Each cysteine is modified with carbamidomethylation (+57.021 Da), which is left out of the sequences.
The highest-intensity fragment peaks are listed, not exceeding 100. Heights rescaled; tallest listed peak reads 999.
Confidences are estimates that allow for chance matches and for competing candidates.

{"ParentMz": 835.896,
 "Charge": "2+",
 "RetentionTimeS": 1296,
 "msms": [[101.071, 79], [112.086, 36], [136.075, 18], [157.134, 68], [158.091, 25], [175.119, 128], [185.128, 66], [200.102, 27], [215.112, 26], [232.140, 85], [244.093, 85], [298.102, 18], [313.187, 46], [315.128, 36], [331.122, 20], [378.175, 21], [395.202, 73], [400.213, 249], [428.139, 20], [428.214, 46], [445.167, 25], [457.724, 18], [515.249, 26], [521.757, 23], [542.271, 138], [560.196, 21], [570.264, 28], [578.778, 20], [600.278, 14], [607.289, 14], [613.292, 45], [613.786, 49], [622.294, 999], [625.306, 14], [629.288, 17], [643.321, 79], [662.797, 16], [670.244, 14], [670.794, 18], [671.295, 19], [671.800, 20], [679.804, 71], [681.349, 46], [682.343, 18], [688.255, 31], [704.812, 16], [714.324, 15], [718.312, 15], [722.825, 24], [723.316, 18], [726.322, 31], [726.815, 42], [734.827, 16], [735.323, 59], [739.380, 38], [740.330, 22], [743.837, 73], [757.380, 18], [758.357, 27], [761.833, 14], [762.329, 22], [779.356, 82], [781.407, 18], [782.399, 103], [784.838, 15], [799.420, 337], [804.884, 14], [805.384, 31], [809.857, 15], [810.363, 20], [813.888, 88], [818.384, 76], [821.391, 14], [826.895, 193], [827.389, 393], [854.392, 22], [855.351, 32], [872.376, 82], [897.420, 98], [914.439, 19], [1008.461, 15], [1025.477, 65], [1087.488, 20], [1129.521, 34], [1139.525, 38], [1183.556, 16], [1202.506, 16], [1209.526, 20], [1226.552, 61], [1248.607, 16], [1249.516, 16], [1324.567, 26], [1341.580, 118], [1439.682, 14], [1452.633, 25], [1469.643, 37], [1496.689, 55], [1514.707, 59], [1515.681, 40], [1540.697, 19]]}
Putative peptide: LAQDSNQDTRFYGR [99%]
Modifications: none | Calculated monoisotopic mass: 1669.7808 Da | Intensity explained: 75% | Precursor neutral mass: 1669.777 Da | Order not fixed by the main ion series: T9-R10
Identified fragments: 101.07 immonium Q, 112.09 immonium R-NH3, 136.08 immonium Y, 157.13 a2, 158.09 y1-NH3, 175.12 y1, 185.13 b2, 200.10 int. AQ, 215.11 y2-NH3, 232.14 y2, 244.09 int. QD, 313.19 b3, 315.13 int. AQD, 331.12 int. QDS, 378.18 y3-NH3, 395.20 y3, 428.21 b4, 445.17 int. QDSN, 457.72 y7^2, 515.25 b5, 521.76 y8^2, 542.27 y4, 570.26 y9-NH3^2, 578.78 y9^2, 613.29 y10-H2O^2, 613.79 y10-NH3^2, 622.29 y10^2, 629.29 b6, 671.30 y11-NH3^2, 671.80 y11-NH3^2 M+1, 679.80 y11^2, 681.35 y5-NH3, 734.83 y12-H2O^2, 735.32 y12-NH3^2, 743.84 y12^2, 779.36 y13^2, 781.41 y6-H2O, 782.40 y6-NH3, 799.42 y6, 826.90 prec-H2O^2, 827.39 prec-NH3^2, 855.35 b8-NH3, 872.38 b8, 897.42 y7-NH3, 914.44 y7, 1025.48 y8-NH3, 1129.52 b10, 1139.53 y9-NH3, 1226.55 y10-NH3, 1341.58 y11-NH3, 1469.64 y12-NH3, 1496.69 b13

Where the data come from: Recorded for this sample: run type: standard. Fragmentation = HCD. Origin: chemical peptide synthesis.